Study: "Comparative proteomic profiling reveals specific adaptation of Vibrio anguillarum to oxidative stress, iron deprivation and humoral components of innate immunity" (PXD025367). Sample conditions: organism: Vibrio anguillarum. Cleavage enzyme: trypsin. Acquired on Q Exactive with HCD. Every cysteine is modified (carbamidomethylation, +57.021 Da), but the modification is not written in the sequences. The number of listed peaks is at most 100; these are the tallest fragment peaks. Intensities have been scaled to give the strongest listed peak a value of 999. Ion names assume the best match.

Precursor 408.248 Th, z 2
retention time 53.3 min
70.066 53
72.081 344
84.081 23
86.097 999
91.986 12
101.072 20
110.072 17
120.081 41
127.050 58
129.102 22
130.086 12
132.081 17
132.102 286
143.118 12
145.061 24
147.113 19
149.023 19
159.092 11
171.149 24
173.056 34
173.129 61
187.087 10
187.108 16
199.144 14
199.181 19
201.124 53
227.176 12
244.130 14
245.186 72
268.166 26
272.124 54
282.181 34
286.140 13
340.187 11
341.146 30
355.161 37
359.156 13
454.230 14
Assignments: 72.081 = V immonium, 86.097 = L/I immonium, 132.102 = y1, 145.061 = a2, 171.149 = int. VV-28, 173.056 = b2, 173.129 = int. SI-28, 187.108 = int. VS, 199.144 = int. VV, 201.124 = int. SI, 227.176 = y2-18, 244.130 = a3, 245.186 = y2, 272.124 = b3
Interpretation: GDVVSILL
Confidence in the match: 80%
Other contenders: -
Observed mass: 814.481 Da